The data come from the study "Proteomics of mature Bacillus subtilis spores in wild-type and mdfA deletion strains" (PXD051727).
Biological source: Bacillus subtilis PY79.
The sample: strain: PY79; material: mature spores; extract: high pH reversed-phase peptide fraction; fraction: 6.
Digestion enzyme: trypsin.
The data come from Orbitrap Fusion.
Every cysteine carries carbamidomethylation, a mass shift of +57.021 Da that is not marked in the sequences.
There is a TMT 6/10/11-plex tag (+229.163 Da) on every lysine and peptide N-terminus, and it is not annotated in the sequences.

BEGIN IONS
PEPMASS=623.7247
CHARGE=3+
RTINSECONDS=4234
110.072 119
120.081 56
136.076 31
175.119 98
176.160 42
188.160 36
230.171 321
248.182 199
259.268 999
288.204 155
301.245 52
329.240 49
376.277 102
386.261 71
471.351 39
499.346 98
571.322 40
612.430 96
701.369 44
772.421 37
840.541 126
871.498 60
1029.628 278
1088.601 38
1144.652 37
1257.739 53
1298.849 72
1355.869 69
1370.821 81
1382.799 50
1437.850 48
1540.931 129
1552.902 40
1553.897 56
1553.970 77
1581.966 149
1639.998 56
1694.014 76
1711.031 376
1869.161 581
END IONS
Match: VGILLDTKGPEIR
Reliability: confident
Modified residues: only the fixed ones
Formula: C79[13C]8H151N19[15N]2O23
Calculated mass: 1868.1501 Da
Intensity explained: 52%
Cleavages seen: 10 of 12
Precursor neutral mass: 1868.152 Da
Order taken from the database: T7-K8, P10-E11
What each peak is: 175.119: y1; 230.171: intact tag; 288.204: y2; 301.245: a1; 329.240: b1; 386.261: b2; 471.351: a3; 499.346: b3; 571.322: y5; 612.430: b4; 840.541: b6; 1029.628: y7; 1144.652: y8; 1257.739: y9; 1298.849: b8; 1355.869: b9; 1370.821: y10; 1540.931: y12; 1553.970: a11; 1581.966: b11; 1869.161: precursor